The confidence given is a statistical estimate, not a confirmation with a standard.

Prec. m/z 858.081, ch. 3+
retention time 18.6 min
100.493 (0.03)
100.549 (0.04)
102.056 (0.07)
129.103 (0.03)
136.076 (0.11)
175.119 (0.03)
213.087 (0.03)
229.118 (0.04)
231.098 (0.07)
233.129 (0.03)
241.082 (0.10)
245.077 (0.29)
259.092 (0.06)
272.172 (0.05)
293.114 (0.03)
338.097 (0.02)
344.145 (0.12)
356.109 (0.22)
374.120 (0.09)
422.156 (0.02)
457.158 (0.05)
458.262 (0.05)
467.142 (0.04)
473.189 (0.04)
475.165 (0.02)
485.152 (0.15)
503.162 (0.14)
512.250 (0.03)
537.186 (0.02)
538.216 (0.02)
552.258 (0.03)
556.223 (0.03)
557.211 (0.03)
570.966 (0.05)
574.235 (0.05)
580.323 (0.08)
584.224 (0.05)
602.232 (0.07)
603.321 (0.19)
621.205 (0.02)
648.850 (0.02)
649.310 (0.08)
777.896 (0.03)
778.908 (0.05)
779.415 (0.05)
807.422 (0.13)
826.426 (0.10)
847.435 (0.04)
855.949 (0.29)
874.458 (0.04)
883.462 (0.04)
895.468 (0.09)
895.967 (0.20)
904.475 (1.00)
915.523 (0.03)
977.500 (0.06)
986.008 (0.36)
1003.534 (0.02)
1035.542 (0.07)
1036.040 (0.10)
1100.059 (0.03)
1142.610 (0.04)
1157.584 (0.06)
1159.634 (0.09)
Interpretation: EEDEVYPPGPYHPFPNYIRPR (0.99)
Modified residues: none
Chemical formula: C120H166N30O34
Share of listed intensity explained: 82%
From protein: Neurosecretory protein VGF (VGF, O15240)
Protein's organism: Homo sapiens
Measured neutral mass: 2571.221 Da
Order taken from the database: P10-Y11, P13-F14, P15-R19
Peak annotations:
  175.119 y1
  272.172 y2
  915.523 y7
  458.262 y7++
  1159.634 y9
  580.323 y9++
  648.850 y10++
  778.908 y12++
  807.422 y13++
  855.949 y14++
  904.475 y15++
  986.008 y16++
  1035.542 y17++
  1100.059 y18++
  1157.584 y19++
  259.092 b2
  374.120 b3
  503.162 b4
  602.232 b5
  1142.610 y9-NH3
  847.435 y14-NH3++
  895.967 y15-NH3++
  977.500 y16-NH3++
  241.082 b2-H2O
  356.109 b3-H2O
  485.152 b4-H2O
  584.224 b5-H2O
  102.056 a1
  231.098 a2
  475.165 a4
  574.235 a5
  229.118 internal EV
  245.077 internal ED
  344.145 internal DEV
  473.189 internal EDEV
  512.250 internal PPGPY
  552.258 internal PGPYH
  649.310 internal PPGPYH
  136.076 imm Y
  779.415 y12++ iso1
  1036.040 y17++ iso1

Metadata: Species in the dataset: Homo sapiens and Mus musculus. Digestion: trypsin. How were the ions fragmented? By HCD.